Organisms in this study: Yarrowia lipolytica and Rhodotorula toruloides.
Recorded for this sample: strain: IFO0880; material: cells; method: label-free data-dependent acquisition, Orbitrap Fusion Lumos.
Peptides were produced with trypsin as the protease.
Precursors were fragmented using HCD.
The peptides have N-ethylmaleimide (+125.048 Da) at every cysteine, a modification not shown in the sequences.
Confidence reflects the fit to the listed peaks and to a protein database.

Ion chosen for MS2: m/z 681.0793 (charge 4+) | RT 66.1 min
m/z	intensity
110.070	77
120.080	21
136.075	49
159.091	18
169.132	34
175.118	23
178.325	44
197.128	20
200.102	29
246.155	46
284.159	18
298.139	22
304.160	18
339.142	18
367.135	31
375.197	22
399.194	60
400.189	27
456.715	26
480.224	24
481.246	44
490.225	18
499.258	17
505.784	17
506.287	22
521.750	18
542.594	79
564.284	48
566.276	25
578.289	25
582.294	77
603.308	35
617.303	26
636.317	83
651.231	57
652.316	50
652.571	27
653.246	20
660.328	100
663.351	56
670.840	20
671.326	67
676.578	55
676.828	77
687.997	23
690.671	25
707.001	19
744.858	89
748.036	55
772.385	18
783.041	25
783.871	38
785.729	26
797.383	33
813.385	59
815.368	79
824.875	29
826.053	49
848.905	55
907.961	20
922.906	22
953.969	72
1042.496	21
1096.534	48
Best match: N(deam)GGHLTAYPIAHFADISSAHGIDEAR (confidence 95%)
Chemical formula: C119H177N35O39
Precursor mass error: -2.3 ppm
Matched intensity: 69%
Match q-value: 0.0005
Measured neutral mass: 2720.288 Da
Residues whose order the peaks leave open: N1-H4, T6-A7, A14-D15, S17-A19
Fragment assignments: 110.07 is immonium H, 120.08 is immonium F, 136.08 is immonium Y, 175.12 is y1, 246.16 is y2, 339.14 is a4, 367.14 is b4, 375.20 is y3, 399.19 is y7++, 456.72 is b9++, 480.22 is b5, 490.23 is y4, 521.75 is y10++, 542.59 is y15+++, 566.28 is y16+++, 578.29 is y11++, 603.31 is y5, 617.30 is b12++, 636.32 is y18+++, 660.33 is y6, 671.33 is y13++, 676.58 is parent-H2O++++, 676.83 is parent-NH3++++, 688.00 is b20+++, 690.67 is y19+++, 707.00 is b21+++, 744.86 is y14++, 748.04 is y21+++, 783.04 is b23+++, 783.87 is b15++, 785.73 is y22+++, 797.38 is y7, 813.39 is y15++, 815.37 is b8, 826.05 is b24+++, 848.91 is y16++, 953.97 is y18++, 1042.50 is y10, 1096.53 is b11